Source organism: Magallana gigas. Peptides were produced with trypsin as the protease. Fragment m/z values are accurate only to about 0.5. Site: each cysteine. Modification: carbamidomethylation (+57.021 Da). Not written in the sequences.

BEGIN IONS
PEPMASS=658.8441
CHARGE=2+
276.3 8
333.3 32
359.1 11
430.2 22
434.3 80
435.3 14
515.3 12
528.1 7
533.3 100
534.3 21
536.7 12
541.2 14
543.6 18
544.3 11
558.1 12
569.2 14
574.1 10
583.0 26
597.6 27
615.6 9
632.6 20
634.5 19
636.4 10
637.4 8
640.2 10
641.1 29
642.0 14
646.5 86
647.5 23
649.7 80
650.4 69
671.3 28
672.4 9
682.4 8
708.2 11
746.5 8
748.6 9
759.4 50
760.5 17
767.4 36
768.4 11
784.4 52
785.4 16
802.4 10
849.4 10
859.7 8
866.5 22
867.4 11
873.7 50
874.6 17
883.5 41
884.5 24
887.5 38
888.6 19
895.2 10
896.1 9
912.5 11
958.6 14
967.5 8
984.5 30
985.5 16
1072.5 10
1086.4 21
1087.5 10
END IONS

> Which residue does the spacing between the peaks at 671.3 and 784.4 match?
With a residue mass of 113.1, leucine or isoleucine (L/I) matches the gap of 113.1.

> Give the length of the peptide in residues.
Peptide length = 12 residues.

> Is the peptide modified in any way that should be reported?
None.

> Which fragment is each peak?
276.3 -> y2, 333.3 -> y3, 359.1 -> b3, 430.2 -> b4, 434.3 -> y4, 435.3 -> y4 isotope, 515.3 -> y5-18, 533.3 -> y5, 534.3 -> y5 isotope, 541.2 -> b5-17, 558.1 -> b5, 646.5 -> y6, 647.5 -> y6 isotope, 649.7 -> p-18^2+, 671.3 -> b6, 672.4 -> b6 isotope, 759.4 -> y7, 760.5 -> y7 isotope, 767.4 -> b7-17, 768.4 -> b7-17 isotope, 784.4 -> b7, 785.4 -> b7 isotope, 866.5 -> b8-17, 867.4 -> b8-17 isotope, 883.5 -> b8, 884.5 -> b8 isotope, 887.5 -> y8, 888.6 -> y8 isotope, 958.6 -> y9, 967.5 -> b9-17, 984.5 -> b9, 985.5 -> b9 isotope, 1072.5 -> y10

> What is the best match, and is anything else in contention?
DENAQLIVTGTR
Conf.: confident

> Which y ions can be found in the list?
y2, y3, y4, y5, y6, y7, y8, y9 and y10.

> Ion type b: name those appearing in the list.
b3, b4, b5, b6, b7, b8 and b9.